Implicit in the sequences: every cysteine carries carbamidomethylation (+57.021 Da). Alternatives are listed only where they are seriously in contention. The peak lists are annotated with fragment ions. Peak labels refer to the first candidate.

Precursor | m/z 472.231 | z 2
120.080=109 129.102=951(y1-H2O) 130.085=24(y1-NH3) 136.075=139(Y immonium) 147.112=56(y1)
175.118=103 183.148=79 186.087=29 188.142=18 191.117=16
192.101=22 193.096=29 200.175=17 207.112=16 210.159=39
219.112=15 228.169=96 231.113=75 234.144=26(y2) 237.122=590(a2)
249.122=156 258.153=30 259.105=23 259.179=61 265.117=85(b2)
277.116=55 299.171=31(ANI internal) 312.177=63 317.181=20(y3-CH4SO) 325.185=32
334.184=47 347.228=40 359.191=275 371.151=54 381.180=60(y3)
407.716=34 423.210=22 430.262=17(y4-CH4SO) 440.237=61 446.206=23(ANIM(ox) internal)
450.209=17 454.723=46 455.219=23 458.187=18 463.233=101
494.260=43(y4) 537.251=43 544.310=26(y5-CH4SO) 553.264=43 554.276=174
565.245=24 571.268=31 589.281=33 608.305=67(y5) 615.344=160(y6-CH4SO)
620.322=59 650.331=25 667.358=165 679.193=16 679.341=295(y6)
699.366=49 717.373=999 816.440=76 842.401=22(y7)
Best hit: TYANIM(ox)SK - high, 99%
Elemental formula: C40H66N10O14S | Calculated mass: 942.4481 Da | Intensity explained: 43% | Bonds covered: 7 of 7 | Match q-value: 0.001 | Protein match: Eukaryotic translation initiation factor 3 30 kDa subunit (eif-3.j, Q9XWP7) | Residues: 96-103 | Species: Caenorhabditis elegans | Order not shown by the fragments: none

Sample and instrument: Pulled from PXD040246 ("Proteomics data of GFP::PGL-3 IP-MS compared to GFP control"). Organism of origin: Caenorhabditis elegans. Sample conditions: material: embryos; treatment: heat stress (26 °C); extract: GFP-Trap immunoprecipitation. Enzyme used for proteolysis: trypsin. Fragmentation was carried out by HCD, with Orbitrap Exploris 480 as the instrument.